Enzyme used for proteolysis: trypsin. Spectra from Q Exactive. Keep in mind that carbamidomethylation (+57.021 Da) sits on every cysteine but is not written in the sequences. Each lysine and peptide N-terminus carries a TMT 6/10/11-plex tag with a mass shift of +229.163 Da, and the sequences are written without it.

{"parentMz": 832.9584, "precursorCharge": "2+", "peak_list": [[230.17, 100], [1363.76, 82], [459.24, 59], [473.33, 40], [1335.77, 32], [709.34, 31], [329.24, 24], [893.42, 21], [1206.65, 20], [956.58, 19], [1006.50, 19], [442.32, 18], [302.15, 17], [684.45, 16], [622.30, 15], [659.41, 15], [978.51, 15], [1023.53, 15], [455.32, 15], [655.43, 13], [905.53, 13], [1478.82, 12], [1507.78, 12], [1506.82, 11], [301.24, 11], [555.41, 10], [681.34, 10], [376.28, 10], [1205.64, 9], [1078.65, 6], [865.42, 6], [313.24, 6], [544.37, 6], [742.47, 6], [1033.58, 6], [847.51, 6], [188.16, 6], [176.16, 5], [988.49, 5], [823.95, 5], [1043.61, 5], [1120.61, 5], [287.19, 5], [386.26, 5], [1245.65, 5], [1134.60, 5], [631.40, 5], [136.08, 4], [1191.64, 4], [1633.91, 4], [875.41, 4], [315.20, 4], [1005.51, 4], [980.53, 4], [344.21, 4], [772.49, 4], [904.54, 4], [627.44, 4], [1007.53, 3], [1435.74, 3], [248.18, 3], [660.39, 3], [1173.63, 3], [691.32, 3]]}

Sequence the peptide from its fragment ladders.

Converting the precursor at m/z 832.9584 (2+) to neutral mass gives 1663.902 Da.

The y-ion series, read from the C-terminus, with a start of 19.018 (water plus a proton):
y2 302.15: +283.13 = tentatively P + W, order unknown
y3 659.41: +357.26 = K(+229.16)
y4 772.49: +113.08 = L/I
y6 956.58: +184.09 = tentatively P + S, order unknown
y7 1043.61: +87.03 = S
Step from the last y ion to MH+: 621.30 = unidentified residues

Start at 1.007 (a proton) and follow the b series from the N-terminus:
b1 287.19: +286.18 = G with the terminal +229.16
b2 344.21: +57.02 = G
b3 459.24: +115.03 = D
b4 622.30: +163.06 = Y
b5 709.34: +87.04 = S
b7 893.42: +184.08 = tentatively P + S, order unknown
b8 1006.50: +113.08 = L/I
b9 1363.76: +357.26 = K(+229.16)
Remainder from the last b ion to MH+ minus water: 283.14 = tentatively P + W, order unknown

Combined: GGDYS{184.08}LK{283.13}. These steps give only the mass of each gap. L is written for L/I.

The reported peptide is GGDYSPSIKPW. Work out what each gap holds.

184.08: PS, 184.085 by calculation
283.13: PW, 283.132 by calculation
Its calculated mass is 1663.898 Da, and the precursor gives 1663.902.

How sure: secure
Ion assignments:
m/z 136.08: immonium Y
m/z 230.17: cleaved tag
m/z 287.19: b1
m/z 302.15: y2
m/z 344.21: b2
m/z 459.24: b3
m/z 622.30: b4
m/z 655.43: internal PSIK
m/z 659.41: y3
m/z 681.34: a5
m/z 691.32: b5-H2O
m/z 709.34: b5
m/z 772.49: y4
m/z 823.95: precursor-H2O 2+
m/z 865.42: a7
m/z 875.41: b7-H2O
m/z 893.42: b7
m/z 956.58: y6
m/z 978.51: a8
m/z 988.49: b8-H2O
m/z 1006.50: b8
m/z 1043.61: y7
m/z 1335.77: a9
m/z 1363.76: b9